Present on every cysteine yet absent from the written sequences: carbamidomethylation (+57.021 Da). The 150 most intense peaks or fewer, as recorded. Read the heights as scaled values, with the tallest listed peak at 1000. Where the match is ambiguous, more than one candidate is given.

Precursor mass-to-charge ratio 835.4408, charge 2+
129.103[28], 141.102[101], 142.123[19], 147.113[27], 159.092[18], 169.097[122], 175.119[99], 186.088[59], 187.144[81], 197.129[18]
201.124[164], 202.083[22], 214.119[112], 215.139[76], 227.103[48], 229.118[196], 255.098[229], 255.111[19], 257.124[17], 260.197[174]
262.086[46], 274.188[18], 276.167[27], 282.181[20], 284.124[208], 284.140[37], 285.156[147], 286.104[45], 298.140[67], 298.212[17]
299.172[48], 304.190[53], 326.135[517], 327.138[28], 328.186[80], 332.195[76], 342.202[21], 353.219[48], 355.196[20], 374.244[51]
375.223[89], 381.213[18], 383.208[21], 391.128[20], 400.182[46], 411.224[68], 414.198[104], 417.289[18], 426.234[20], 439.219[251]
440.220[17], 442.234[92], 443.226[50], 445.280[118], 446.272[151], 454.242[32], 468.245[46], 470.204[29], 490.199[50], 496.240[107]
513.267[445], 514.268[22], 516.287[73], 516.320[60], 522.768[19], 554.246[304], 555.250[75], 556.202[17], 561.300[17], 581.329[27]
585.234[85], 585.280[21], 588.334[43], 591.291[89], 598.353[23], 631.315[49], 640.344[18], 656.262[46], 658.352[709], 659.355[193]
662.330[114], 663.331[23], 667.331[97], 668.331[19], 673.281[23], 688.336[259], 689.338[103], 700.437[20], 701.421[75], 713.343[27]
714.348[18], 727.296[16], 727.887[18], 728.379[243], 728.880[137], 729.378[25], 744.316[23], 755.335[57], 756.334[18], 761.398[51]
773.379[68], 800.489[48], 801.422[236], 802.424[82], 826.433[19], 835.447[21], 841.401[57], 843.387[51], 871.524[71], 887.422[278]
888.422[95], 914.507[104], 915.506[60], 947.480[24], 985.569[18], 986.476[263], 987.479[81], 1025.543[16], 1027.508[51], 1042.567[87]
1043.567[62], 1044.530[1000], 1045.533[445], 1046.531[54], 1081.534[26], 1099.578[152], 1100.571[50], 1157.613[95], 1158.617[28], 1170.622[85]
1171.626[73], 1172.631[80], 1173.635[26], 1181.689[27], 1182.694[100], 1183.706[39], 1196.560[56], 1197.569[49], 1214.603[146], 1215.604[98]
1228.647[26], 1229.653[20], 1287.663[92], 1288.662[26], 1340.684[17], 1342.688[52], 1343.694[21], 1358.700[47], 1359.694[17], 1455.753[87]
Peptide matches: {"DIVNAIPWVAMQQGK": "confident, 99%"}
Chemical formula: C75H120N20O21S; Theoretical neutral mass: 1668.8658 Da; Matched intensity: 29%; Source protein: Aconitate hydratase B (acnB, P74582); Taxon: Synechocystis sp.; Residues whose order the peaks leave open: D1-I2, M11-Q12, Q13-G14
Ion assignments:
129.103  y1-H2O
147.113  y1
159.092  imm. W
201.124  a2
229.118  b2
282.181  internal-AIP
285.156  internal-VNA
299.172  internal-NAI
328.186  b3
332.195  y3
383.208  internal-PWV
442.234  b4
443.226  y4-NH3
454.242  internal-PWVA
496.240  b5-NH3
513.267  b5
514.268  b5 isotope
522.768  y9^2+
591.291  y5
662.330  y6
663.331  y6 isotope
713.343  internal-PWVAMQ
714.348  internal-PWVAMQ isotope
761.398  y7
826.433  p-H2O^2+
947.480  y8
1027.508  y9-NH3
1044.530  y9
1045.533  y9 isotope
1046.531  y9 2nd isotope
1157.613  y10
1158.617  y10 isotope
1228.647  y11
1229.653  y11 isotope
1342.688  y12
1343.694  y12 isotope

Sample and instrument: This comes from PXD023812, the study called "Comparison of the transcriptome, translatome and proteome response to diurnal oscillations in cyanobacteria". Source organism: Synechocystis sp. PCC 6803 substr. GT-I. The proteins had been digested by trypsin. Data were collected with HCD fragmentation on Q Exactive HF.